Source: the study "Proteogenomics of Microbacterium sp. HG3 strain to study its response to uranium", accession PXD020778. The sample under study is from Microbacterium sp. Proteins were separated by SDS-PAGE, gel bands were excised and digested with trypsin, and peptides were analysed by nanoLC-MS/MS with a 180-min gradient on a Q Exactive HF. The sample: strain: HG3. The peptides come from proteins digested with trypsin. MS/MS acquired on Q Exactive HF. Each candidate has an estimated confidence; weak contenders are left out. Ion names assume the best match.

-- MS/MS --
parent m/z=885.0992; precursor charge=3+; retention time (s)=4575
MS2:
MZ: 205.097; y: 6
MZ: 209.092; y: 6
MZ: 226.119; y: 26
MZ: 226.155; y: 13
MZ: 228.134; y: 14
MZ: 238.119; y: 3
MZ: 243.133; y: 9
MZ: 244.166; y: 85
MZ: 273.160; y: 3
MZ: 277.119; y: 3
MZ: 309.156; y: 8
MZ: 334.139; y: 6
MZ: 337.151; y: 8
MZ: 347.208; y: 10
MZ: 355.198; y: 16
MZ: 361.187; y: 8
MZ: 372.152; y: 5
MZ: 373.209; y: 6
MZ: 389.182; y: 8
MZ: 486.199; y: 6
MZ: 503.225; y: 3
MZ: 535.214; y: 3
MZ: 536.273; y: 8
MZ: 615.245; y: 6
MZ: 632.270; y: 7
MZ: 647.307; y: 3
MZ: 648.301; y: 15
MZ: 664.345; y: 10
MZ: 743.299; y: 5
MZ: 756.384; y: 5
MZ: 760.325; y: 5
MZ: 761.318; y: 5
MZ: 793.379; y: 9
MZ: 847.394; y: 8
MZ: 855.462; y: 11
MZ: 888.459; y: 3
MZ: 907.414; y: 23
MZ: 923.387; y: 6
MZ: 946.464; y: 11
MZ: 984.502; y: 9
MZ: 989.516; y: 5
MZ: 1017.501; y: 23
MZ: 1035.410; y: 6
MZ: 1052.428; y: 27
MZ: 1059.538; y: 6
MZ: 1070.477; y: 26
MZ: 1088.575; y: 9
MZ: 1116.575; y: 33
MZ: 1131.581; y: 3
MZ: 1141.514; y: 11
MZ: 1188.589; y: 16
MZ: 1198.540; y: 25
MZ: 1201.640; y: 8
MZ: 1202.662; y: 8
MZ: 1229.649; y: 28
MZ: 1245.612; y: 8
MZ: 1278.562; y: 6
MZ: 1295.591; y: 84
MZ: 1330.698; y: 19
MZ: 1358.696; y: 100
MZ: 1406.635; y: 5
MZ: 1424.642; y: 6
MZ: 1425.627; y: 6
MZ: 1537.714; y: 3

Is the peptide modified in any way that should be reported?
No.

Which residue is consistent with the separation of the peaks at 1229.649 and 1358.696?
A residue mass of 129.043, that of glutamate (E), matches the observed gap of 129.047.

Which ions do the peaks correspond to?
[(244.166, "y2"), (373.209, "y3"), (536.273, "y4"), (793.379, "y6"), (907.414, "y7"), (1070.477, "y8"), (1141.514, "y9"), (1198.540, "y10"), (1295.591, "y11"), (648.301, "y11^2"), (1424.642, "y12"), (1537.714, "y13"), (228.134, "b3"), (888.459, "b8"), (1017.501, "b9"), (1116.575, "b10"), (1229.649, "b11"), (1358.696, "b12"), (226.155, "y2-H2O"), (355.198, "y3-H2O"), (647.307, "y5-NH3"), (1278.562, "y11-NH3"), (1406.635, "y12-H2O"), (1088.575, "a10"), (1330.698, "a12"), (205.097, "internal GF"), (226.119, "internal PGA"), (243.133, "internal LE"), (277.119, "internal FE"), (334.139, "internal GFE"), (372.152, "internal NEQ"), (389.182, "internal PGAY"), (503.225, "internal PGAYN"), (535.214, "internal YNEQ"), (632.270, "internal PGAYNE")]

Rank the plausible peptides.
GIGFEVEREVLEPGAYNEQYEPK (confidence 99%)